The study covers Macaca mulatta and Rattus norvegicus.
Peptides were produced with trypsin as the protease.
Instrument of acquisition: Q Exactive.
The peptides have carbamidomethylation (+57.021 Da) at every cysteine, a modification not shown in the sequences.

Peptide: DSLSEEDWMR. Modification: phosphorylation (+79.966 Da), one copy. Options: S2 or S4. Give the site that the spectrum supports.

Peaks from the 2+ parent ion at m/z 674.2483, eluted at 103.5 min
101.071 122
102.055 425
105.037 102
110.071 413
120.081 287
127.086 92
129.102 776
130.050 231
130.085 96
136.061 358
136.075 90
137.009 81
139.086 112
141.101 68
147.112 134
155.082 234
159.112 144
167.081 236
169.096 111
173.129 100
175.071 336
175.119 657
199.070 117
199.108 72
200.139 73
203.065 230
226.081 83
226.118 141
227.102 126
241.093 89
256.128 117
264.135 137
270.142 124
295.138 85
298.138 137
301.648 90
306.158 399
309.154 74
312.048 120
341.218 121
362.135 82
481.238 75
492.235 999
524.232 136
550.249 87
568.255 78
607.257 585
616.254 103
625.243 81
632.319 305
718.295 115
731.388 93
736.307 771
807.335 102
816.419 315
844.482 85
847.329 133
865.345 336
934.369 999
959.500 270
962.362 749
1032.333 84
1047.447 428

The ions b2 at 203.065 and y7 at 1032.333 fit S4 and not S2. Modification site S4, peptide DSLS(+79.97)EEDWMR.

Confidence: 0.99
Peak assignments: Imm-E 102.055 | a2 175.071 | y1 175.119 | b2 203.065 | b3-H2O 298.138 | y2 306.158 | y3 492.235 | y8-H3PO4^2 524.232 | y4 607.257 | y5-H2O 718.295 | y5 736.307 | y6-H2O 847.329 | y6 865.345 | y7-H3PO4 934.369 | y7 1032.333 | y8-H3PO4 1047.447